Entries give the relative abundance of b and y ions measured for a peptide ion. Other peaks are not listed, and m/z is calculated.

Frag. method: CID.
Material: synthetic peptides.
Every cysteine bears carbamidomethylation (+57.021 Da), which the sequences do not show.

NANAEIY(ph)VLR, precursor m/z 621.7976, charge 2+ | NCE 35
186.087 = 0.09 b2+
288.203 = 0.07 y2+
300.130 = 0.09 b3+
371.167 = 0.26 b4+
372.196 = 0.03 y5++
387.271 = 0.10 y3+
472.236 = 0.02 y7++
500.210 = 0.15 b5+
529.258 = 0.33 y8++
564.776 = 0.13 y9++
613.294 = 1.00 b6+
630.301 = 0.61 y4+
743.385 = 0.56 y5+
856.324 = 0.05 b7+
872.428 = 0.32 y6+
943.465 = 0.50 y7+
955.392 = 0.06 b8+
1057.508 = 0.44 y8+
1068.476 = 0.10 b9+

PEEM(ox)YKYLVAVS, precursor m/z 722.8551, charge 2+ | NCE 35
276.155 = 0.01 y3+
356.145 = 0.02 b3+
375.224 = 0.01 y4+
503.181 = 0.06 b4+
535.747 = 0.03 b8++
545.286 = 0.01 y9++
585.281 = 0.07 b9++
609.807 = 0.01 y10++
620.800 = 0.70 b10++
651.371 = 0.01 y6+
666.244 = 0.19 b5+
670.334 = 1.00 b11++
674.329 = 0.07 y11++
779.466 = 0.02 y7+
794.339 = 0.07 b6+
942.529 = 0.02 y8+
957.402 = 0.03 b7+
1070.486 = 0.05 b8+
1089.565 = 0.01 y9+
1169.555 = 0.12 b9+
1218.608 = 0.02 y10+
1240.592 = 0.09 b10+

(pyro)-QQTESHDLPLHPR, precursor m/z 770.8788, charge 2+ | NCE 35
272.172 = 0.18 y2+
341.146 = 0.02 b3+
409.231 = 0.10 y3+
492.772 = 0.07 y8++
510.225 = 0.02 b9++
522.315 = 0.04 y4+
536.288 = 0.14 y9++
557.220 = 0.02 b5+
600.810 = 0.02 y10++
619.367 = 1.00 y5+
651.333 = 0.04 y11++
683.823 = 0.02 b12++
694.279 = 0.09 b6+
715.363 = 0.01 y12++
732.452 = 0.54 y6+
809.306 = 0.65 b7+
847.478 = 0.30 y7+
922.390 = 0.58 b8+
984.537 = 0.11 y8+
1019.443 = 0.02 b9+
1071.569 = 0.08 y9+
1132.527 = 0.11 b10+
1269.586 = 0.29 b11+
1366.639 = 0.01 b12+

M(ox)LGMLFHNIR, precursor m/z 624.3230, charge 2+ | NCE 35
261.127 = 0.19 b2+
288.203 = 0.09 y2+
318.148 = 0.30 b3+
343.690 = 0.05 y5++
402.246 = 0.37 y3+
449.189 = 0.23 b4+
465.753 = 0.07 y7++
480.725 = 0.14 b8++
494.263 = 0.33 y8++
537.267 = 0.07 b9++
539.305 = 0.72 y4+
550.805 = 0.16 y9++
562.273 = 0.23 b5+
686.373 = 1.00 y5+
709.341 = 0.12 b6+
799.457 = 0.70 y6+
846.400 = 0.23 b7+
930.498 = 0.21 y7+
960.443 = 0.09 b8+
987.519 = 0.53 y8+
1073.527 = 0.19 b9+
1100.603 = 0.09 y9+

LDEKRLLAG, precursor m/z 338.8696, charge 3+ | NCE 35
147.076 = 0.02 y2+
229.118 = 0.04 b2+
321.682 = 0.03 b5++
329.224 = 0.04 y6++
393.745 = 0.16 y7++
434.766 = 0.07 b7++
451.259 = 1.00 y8++
470.285 = 0.18 b8++

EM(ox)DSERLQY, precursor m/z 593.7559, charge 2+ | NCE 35
182.081 = 0.23 y1+
277.085 = 0.04 b2+
310.140 = 0.22 y2+
392.112 = 0.03 b3+
398.203 = 0.16 y6++
423.224 = 0.09 y3+
439.190 = 0.17 b7++
479.144 = 0.04 b4+
503.219 = 1.00 b8++
529.235 = 0.03 y8++
579.325 = 0.27 y4+
608.187 = 0.01 b5+
708.367 = 0.13 y5+
764.288 = 0.05 b6+
795.400 = 0.11 y6+
877.372 = 0.19 b7+
910.427 = 0.24 y7+
1005.431 = 0.06 b8+

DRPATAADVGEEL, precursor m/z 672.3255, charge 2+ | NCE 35
261.145 = 0.06 y2+
272.135 = 0.09 b2+
342.177 = 0.02 b7++
369.188 = 0.01 b3+
390.187 = 0.02 y3+
399.691 = 0.03 b8++
440.225 = 0.06 b4+
447.209 = 0.10 y4+
449.225 = 0.05 b9++
477.736 = 0.03 b10++
541.273 = 0.10 b5+
542.257 = 0.20 b11++
546.277 = 0.20 y5+
606.778 = 1.00 b12++
612.310 = 0.13 b6+
614.812 = 0.12 y12++
661.304 = 0.07 y6+
683.347 = 0.20 b7+
732.341 = 0.06 y7+
798.374 = 0.27 b8+
803.378 = 0.06 y8+
897.442 = 0.60 b9+
904.426 = 0.04 y9+
954.464 = 0.08 b10+
1072.516 = 0.14 y11+
1083.506 = 0.31 b11+
1212.549 = 0.03 b12+